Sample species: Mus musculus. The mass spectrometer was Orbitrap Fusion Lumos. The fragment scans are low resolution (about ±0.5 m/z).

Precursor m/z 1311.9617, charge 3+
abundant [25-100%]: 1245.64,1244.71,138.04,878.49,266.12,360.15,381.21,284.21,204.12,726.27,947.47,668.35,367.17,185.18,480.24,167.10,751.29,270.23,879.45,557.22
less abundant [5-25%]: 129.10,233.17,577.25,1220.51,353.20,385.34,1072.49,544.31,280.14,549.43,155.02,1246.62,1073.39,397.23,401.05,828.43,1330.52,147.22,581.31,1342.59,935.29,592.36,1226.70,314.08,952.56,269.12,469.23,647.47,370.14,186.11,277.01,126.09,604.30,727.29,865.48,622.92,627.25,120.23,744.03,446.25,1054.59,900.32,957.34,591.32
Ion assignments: none
Sequence: no peptide assigned